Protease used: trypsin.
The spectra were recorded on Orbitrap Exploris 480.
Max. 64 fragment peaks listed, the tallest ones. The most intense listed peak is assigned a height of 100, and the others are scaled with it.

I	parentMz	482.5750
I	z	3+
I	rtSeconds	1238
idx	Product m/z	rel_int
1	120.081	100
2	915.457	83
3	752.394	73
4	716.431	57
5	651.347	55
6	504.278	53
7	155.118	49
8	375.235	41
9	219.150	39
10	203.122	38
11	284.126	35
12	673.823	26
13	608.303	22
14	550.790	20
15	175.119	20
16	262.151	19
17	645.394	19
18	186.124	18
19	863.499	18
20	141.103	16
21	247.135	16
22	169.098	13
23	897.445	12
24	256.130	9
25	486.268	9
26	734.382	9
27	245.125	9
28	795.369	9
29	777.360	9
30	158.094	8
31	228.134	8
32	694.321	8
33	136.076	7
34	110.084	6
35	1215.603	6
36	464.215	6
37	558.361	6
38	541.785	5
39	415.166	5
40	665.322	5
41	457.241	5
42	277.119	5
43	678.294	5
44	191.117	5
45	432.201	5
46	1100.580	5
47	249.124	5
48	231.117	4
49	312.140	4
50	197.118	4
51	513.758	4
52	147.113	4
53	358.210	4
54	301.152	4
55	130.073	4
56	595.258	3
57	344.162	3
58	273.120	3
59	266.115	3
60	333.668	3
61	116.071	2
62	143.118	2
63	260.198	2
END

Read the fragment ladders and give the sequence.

The precursor's neutral mass is 1444.703 Da, given m/z 482.5750 and charge 3+.

y ladder from the C-terminus, baseline water + proton = 19.018:
y1 175.119: +156.101 = R
y2 262.151: +87.032 = S
y3 375.235: +113.084 = L/I
y4 504.278: +129.043 = E
y5 651.347: +147.069 = F
y6 752.394: +101.047 = T
y7 915.457: +163.063 = Y
y8 1100.580: +185.123 = K(+57.02)
y9 1215.603: +115.023 = D
Mass difference, last y ion to MH+: 230.11 = a gap that fits E + T, or M + V (order open)

b series, read from the N-terminus, starting from a proton (1.007):
b2 231.117: +230.110 = a gap that fits E + T, or M + V (order open)
b 694.321: +463.204 = an unassigned stretch
b 795.369: +101.048 = T

Sequence with mass gaps: [gap 230.110]DK(cam)YTFELSR. I and L are not distinguished.

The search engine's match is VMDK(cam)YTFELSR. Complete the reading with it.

- VM: calculated 230.109, observed 230.110
Calculated mass 1444.702 Da; observed 1444.703 Da.

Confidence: 90%
Assignments: 175.119 [y1+ +R]; 262.151 [y2+ +S]; 375.235 [y3+ +L]; 504.278 [y4+ +E]; 651.347 [y5+ +F]; 752.394 [y6+ +T]; 915.457 [y7+ +Y]; 1100.580 [y8+ +K(cam)]; 550.790 [y8++]; 1215.603 [y9+ +D]; 608.303 [y9++]; 673.823 [y10++ +M]; 231.117 [b2+ +VM]; 694.321 [b5+ +DK(cam)Y]; 795.369 [b6+ +T]; 158.094 [y1-NH3+]; 245.125 [y2-NH3+]; 358.210 [y3-NH3+]; 486.268 [y4-H2O+]; 734.382 [y6-H2O+]; 897.445 [y7-H2O+]; 541.785 [y8-H2O++]; 777.360 [b6-H2O+]; 203.122 [a2+]; 249.124 [internal TF]; 277.119 [internal FE]; 301.152 [internal DK(cam)]; 464.215 [internal DK(cam)Y]; 595.258 [internal MDK(cam)Y]; 120.081 [imm F]; 136.076 [imm Y]